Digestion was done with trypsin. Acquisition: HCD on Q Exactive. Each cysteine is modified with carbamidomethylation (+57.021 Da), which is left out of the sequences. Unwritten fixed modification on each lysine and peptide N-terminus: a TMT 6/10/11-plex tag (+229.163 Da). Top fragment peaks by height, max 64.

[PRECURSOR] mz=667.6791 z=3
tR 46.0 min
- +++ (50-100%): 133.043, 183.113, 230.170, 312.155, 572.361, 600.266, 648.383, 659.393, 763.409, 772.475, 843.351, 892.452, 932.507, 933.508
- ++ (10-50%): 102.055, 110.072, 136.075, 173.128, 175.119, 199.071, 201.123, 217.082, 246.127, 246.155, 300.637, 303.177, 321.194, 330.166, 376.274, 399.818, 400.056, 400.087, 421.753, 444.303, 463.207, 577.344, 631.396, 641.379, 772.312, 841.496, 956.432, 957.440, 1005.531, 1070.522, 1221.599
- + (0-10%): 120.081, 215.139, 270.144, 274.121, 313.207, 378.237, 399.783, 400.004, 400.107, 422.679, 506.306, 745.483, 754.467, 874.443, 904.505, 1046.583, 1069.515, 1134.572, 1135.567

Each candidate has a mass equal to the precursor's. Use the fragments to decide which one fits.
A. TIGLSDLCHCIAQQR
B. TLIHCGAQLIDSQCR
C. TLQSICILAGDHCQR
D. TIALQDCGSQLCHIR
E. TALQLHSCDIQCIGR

Choice C, TLQSICILAGDHCQR. b and y ions matched to peaks: 3 for A, 3 for B, 14 for C, 2 for D and 1 for E.

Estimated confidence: 0.99
Ion assignments: 110.07 (Imm-H); 133.04 (Imm-C(cam)); 175.12 (y1); 230.17 (cleaved tag); 300.64 (y4²⁺); 303.18 (y2); 444.30 (b2); 463.21 (y3); 572.36 (b3); 600.27 (y4); 631.40 (a4); 641.38 (b4-H2O); 659.39 (b4); 754.47 (b5-H2O); 772.31 (y6); 772.48 (b5); 843.35 (y7); 904.51 (a6); 932.51 (b6); 956.43 (y8); 957.44 (y8 iso1); 1069.52 (y9)